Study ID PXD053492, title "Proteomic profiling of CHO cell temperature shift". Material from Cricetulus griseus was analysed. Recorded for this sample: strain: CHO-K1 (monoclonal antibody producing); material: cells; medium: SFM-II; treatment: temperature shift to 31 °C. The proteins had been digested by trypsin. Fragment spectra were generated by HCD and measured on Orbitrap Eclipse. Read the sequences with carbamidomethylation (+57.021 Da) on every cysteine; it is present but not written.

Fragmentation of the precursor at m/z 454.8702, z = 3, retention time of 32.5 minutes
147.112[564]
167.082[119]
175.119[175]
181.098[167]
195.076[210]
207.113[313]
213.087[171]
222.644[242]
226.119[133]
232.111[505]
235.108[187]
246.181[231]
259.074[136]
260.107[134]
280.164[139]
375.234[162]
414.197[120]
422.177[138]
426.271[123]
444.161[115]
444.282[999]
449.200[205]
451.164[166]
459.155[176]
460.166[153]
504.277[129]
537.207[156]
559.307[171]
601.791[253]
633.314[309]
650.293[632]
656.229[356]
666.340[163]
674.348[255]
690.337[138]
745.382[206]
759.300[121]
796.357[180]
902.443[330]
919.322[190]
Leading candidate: CGDKPDMDPTVK
Match confidence: confident, 99%
PTMs: only the fixed ones
Chemical formula: C55H91N15O21S2
Monoisotopic mass: 1361.5955 Da
Error: -5.0 ppm
Source protein: Elongator complex protein 1 (Elp1, G3H9F5)
Residues: 453-464
Protein's organism: Cricetulus griseus
Precursor neutral mass: 1361.589 Da
Order not fixed by the main ion series: G2-D6, P9-T10
Fragment matches: 147.112 = y1, 213.087 = int. PD, 222.644 = y4^2, 246.181 = y2, 426.271 = y4-H2O, 444.161 = b4-NH3, 444.282 = y4, 449.200 = precursor-NH3^3, 451.164 = b8-H2O^2, 459.155 = int. PDMD, 460.166 = b8^2, 559.307 = y5, 601.791 = y11^2, 656.229 = b6-NH3, 690.337 = y6, 919.322 = b8